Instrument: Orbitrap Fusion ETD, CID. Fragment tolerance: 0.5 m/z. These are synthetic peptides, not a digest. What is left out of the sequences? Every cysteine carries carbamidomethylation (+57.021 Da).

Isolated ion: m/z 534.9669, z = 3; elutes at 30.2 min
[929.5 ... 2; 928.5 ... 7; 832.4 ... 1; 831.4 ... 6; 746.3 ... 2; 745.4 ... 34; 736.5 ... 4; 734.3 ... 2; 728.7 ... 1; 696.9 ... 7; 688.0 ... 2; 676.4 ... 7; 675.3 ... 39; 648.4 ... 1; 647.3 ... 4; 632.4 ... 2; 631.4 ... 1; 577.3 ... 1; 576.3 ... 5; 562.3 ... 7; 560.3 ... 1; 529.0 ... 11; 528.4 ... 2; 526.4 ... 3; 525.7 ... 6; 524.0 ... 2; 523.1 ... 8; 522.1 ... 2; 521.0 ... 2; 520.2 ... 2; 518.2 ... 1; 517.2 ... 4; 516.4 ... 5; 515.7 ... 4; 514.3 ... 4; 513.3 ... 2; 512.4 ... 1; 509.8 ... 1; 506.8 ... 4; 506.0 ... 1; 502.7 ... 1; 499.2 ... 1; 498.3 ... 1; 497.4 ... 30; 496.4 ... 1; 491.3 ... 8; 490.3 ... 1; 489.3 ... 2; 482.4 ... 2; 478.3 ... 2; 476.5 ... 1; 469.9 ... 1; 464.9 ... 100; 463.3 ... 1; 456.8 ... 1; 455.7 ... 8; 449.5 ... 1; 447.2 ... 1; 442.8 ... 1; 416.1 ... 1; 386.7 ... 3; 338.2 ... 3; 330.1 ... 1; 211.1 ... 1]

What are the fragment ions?
647.3 (y7) | 831.4 (y9 +PS) | 928.5 (y10 +P) | 464.9 (y10 2+) | 514.3 (y11 2+ +V) | 696.9 (y14 2+ +EVH) | 745.4 (y15 2+ +P) | 497.4 (y15 3+) | 576.3 (b5) | 675.3 (b6 +V) | 338.2 (b6 2+) | 386.7 (b7 2+ +P) | 455.7 (y10-H2O 2+) | 736.5 (y15-H2O 2+) | 529.0 (prec-H2O 3+) | 577.3 (b5 isotope) | 648.4 (y7 isotope) | 676.4 (b6 isotope) | 832.4 (y9 isotope) | 929.5 (y10 isotope)

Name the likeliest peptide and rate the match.
IPEVHVPPSSAVSGVK - very high